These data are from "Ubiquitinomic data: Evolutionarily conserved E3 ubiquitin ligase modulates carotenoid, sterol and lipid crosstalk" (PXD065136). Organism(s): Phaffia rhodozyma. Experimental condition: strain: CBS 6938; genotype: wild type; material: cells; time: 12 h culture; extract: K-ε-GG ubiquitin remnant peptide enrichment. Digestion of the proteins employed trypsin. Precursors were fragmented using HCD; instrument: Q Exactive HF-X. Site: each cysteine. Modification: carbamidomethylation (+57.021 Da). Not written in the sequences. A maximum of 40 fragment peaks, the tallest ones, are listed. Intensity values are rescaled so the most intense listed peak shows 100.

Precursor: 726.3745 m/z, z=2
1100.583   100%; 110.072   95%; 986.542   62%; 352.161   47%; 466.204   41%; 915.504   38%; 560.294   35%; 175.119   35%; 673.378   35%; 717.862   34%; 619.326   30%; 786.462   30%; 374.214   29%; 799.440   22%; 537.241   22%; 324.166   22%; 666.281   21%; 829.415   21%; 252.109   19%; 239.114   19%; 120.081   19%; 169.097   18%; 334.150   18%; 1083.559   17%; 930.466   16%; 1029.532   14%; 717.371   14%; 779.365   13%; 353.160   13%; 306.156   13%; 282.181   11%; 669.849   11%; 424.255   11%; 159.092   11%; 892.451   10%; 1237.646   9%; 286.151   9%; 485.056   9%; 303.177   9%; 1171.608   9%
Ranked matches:
- [Acetyl]-ATHNAEILWAQR (prob. 99%)
Elemental formula: C64H98N20O19; Monoisotopic mass: 1450.7317 Da; Mass error: +1.9 ppm; Explained intensity: 83%; Bonds covered: 11 of 11; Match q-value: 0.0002; Neutral mass: 1450.734 Da
Ions assigned: y1 +R (175.119); y2 +Q (303.177); y3 +A (374.214); y4 +W (560.294); y5 +L (673.378); y6 +I (786.462); y7 +E (915.504); y8 +A (986.542); y9 +N (1100.583); y10 +H (1237.646); y10(2+) (619.326); y11(2+) +T (669.849); b3 +[Acetyl]-ATH (352.161); b4 +N (466.204); b5 +A (537.241); b6 +E (666.281); b7 +I (779.365); b8 +L (892.451); y2-NH3 (286.151); y9-NH3 (1083.559); b3-H2O (334.150); a3 (324.166); parent-H2O(2+) (717.371); parent-NH3(2+) (717.862); internal TH (239.114); internal HN (252.109); H immonium (110.072); W immonium (159.092)